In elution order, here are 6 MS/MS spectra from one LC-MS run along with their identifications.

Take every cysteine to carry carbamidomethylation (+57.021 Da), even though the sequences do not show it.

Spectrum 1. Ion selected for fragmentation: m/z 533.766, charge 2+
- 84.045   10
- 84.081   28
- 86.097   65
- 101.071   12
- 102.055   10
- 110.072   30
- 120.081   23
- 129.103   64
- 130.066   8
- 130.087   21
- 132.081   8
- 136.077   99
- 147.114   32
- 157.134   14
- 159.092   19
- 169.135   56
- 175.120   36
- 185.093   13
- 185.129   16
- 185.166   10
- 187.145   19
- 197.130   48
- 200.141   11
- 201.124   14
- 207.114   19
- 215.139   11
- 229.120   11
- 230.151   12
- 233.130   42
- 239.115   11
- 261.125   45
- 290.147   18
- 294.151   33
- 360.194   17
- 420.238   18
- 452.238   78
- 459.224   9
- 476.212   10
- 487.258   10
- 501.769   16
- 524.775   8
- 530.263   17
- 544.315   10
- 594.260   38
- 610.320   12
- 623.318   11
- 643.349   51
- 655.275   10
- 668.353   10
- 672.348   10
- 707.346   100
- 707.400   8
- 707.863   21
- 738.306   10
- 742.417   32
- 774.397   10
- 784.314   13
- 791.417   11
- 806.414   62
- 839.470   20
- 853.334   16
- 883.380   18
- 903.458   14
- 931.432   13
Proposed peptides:
1) YPVLANDM(+15.99)K (99%)
Order not fixed by the main ion series: N6-D7
Marked peaks: 84.081 imm. K-NH3; 86.097 imm. L/I; 129.103 y1-H2O; 130.087 y1-NH3; 136.077 imm. Y; 147.114 y1; 157.134 int LA-CO; 169.135 int PV-CO; 185.129 int LA; 197.130 int PV; 230.151 y2-CH4SO; 233.130 a2; 261.125 b2; 294.151 y2; 360.194 b3; 420.238 y8-CH4SO++; 452.238 y8++; 459.224 y4-CH4SO; 501.769 parent-CH4SO++; 530.263 y5-CH4SO; 544.315 b5; 594.260 y5; 610.320 int PVLAND; 643.349 y6-CH4SO; 707.346 y6; 742.417 y7-CH4SO; 806.414 y7; 839.470 y8-CH4SO

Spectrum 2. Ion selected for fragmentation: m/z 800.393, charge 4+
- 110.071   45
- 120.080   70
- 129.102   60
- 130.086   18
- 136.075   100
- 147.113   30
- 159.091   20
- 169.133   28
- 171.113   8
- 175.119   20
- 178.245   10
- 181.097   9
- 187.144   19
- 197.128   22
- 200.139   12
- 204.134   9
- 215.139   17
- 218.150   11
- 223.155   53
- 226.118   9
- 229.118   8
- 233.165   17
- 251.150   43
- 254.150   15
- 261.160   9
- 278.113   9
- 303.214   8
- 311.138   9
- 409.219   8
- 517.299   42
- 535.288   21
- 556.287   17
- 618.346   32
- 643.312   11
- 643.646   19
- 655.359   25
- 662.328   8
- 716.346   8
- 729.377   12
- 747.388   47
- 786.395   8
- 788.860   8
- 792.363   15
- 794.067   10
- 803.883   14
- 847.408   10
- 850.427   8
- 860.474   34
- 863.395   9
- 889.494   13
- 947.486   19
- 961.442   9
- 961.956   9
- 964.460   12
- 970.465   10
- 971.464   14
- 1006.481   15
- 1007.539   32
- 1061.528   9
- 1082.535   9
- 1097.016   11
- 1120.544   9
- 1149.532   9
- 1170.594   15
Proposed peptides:
1) HISAFVMDGKTHFGLGNDTYFIETPTTAK (99%)
Order not fixed by the main ion series: H1-I2, S3-A4, D8-D18, P25-T27
Marked peaks: 110.071 imm. H; 120.080 imm. F; 129.102 y1-H2O; 130.086 y1-NH3; 136.075 imm. Y; 147.113 y1; 171.113 int GL; 200.139 y2-H2O; 218.150 y2; 223.155 a2; 233.165 int FI-CO; 251.150 b2; 261.160 int FI; 311.138 int YF; 409.219 b4; 517.299 y5; 556.287 b5; 618.346 y6; 643.312 b18+++; 643.646 b18+++ iso1; 655.359 b6; 729.377 y7-H2O; 747.388 y7; 786.395 b7; 860.474 y8; 964.460 b18++; 1007.539 y9; 1170.594 y10

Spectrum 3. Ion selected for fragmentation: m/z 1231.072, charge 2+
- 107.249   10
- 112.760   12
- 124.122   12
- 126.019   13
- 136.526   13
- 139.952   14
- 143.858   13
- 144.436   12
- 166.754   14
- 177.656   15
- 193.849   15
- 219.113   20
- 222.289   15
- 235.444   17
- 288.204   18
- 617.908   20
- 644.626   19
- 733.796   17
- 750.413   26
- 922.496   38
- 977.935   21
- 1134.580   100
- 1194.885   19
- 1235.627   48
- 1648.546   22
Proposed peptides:
1) AFLNNGM(+15.99)TM(+15.99)DVTPDATGLYELR (90%)
Order not fixed by the main ion series: A1-F2, L3-V11, P13-D14, A15-T16, G17-E20, L21-R22
Marked peaks: 219.113 b2; 288.204 y2; 750.413 y6; 922.496 y8; 1134.580 y10; 1235.627 y11

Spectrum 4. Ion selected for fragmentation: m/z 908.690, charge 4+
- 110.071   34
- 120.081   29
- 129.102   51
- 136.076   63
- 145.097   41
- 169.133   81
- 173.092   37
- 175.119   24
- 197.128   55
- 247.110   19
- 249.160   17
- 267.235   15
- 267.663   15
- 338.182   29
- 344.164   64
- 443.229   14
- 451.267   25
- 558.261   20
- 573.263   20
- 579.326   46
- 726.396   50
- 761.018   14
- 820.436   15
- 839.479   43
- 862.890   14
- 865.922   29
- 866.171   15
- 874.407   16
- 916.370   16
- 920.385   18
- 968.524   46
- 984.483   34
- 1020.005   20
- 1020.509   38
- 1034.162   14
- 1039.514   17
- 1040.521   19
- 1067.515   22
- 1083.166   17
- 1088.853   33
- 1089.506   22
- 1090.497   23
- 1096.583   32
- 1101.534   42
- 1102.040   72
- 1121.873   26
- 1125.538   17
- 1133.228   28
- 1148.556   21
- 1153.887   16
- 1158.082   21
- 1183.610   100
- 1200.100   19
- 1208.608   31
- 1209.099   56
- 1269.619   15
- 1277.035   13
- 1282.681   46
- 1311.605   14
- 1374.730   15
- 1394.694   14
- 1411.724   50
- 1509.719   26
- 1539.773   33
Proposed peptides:
1) ATPVM(+15.99)VDDNEKTLYAFGSHQEVSQELFQLYR (99%)
Order not fixed by the main ion series: A1-T2, P3-M5, V6-K11, F16-H19
Marked peaks: 110.071 imm. H; 120.081 imm. F; 136.076 imm. Y; 145.097 a2; 169.133 int PV-CO; 173.092 b2; 175.119 y1; 197.128 int PV; 247.110 int VM(+15.99); 338.182 y2; 344.164 int PVM(+15.99); 451.267 y3; 558.261 int PVM(+15.99)VD; 579.326 y4; 726.396 y5; 839.479 y6; 968.524 y7; 984.483 y16++; 1020.005 y17++; 1020.509 y17++ iso1; 1039.514 y26+++; 1096.583 y8; 1101.534 y18++; 1102.040 y18++ iso1; 1153.887 y29+++; 1158.082 y19++; 1183.610 y9; 1200.100 y20-NH3++; 1208.608 y20++; 1209.099 y20++ iso1; 1282.681 y10; 1394.694 y11-NH3; 1411.724 y11; 1539.773 y12

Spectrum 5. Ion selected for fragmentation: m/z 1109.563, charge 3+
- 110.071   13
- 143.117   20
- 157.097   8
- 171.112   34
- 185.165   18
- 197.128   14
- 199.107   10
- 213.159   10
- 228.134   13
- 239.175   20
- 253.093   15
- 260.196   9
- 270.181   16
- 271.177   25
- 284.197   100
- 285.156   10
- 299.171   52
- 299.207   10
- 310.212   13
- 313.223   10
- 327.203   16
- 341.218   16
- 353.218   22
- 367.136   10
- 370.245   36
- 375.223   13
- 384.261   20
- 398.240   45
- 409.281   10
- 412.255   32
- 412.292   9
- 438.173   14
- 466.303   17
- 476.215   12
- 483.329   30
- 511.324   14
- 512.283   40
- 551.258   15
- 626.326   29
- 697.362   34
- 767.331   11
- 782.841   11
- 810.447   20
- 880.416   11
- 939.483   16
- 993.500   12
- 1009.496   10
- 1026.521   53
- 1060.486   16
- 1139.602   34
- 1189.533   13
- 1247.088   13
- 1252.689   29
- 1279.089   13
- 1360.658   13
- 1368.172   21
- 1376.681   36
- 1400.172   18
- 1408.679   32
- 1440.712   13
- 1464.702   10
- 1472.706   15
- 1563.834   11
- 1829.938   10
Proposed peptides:
1) GLIVGAPTYNNGLYHEM(+15.99)EVLLSEIANHDIK (90%)
Order not fixed by the main ion series: G1-L2, G5-A6, P7-V19, I29-K30
Marked peaks: 110.071 imm. H; 143.117 a2; 157.097 int VG; 171.112 b2; 185.165 int IV-CO; 199.107 int PT; 213.159 int IV; 228.134 int VGA; 253.093 int HD; 260.196 y2; 270.181 int IVG; 284.197 b3; 285.156 int NGL; 299.171 int IAN; 341.218 int IVGA; 367.136 int NHD; 375.223 y3; 438.173 int ANHD; 476.215 int PTYN; 483.329 a6; 511.324 b6; 512.283 y4; 626.326 y5; 697.362 y6; 810.447 y7; 939.483 y8; 1009.496 y9-NH3; 1026.521 y9; 1139.602 y10; 1252.689 y11; 1376.681 y24-CH4SO++; 1400.172 y24-NH3++; 1408.679 y24++; 1440.712 y26-CH4SO++; 1472.706 y26++; 1563.834 y14-CH4SO; 1829.938 y16-CH4SO

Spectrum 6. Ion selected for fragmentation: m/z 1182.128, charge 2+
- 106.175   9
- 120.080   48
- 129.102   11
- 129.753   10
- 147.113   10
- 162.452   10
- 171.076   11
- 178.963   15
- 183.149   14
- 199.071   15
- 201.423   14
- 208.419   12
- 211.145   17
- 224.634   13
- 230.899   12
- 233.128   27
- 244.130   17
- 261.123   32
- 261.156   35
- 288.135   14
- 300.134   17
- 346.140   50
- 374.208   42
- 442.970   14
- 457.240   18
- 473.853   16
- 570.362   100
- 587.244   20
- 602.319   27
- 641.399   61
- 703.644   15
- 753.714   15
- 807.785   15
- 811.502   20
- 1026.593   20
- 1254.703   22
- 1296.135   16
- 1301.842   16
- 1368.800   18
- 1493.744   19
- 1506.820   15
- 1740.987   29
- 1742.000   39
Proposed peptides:
1) ESFASTPYILDLTNGIAPLVNK (90%)
Order not fixed by the main ion series: E1-T6, P7-L10, D11-L12, T13-N14, G15-I16, P18-V20
Marked peaks: 120.080 imm. F; 129.102 y1-H2O; 147.113 y1; 183.149 int PL-CO; 199.071 b2-H2O; 211.145 int PL; 233.128 int PY-CO; 244.130 y2-NH3; 261.123 int PY; 261.156 y2; 346.140 b3-H2O; 374.208 int PYI; 570.362 y5; 602.319 int PYILD; 641.399 y6; 811.502 y8; 1026.593 y10; 1254.703 y12; 1740.987 y16; 1742.000 y16 iso1

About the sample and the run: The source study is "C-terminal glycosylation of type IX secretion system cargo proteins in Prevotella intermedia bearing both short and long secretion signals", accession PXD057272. Sample origin: Prevotella intermedia ATCC 25611 = DSM 20706. Conditions of this sample: strain: ATCC 25611; medium: brain-heart infusion and tryptic soy broth with hemin, vitamin K and cysteine; time: 24 h growth. Proteins were subjected to digestion with trypsin. Instrument of acquisition: Orbitrap Fusion Lumos.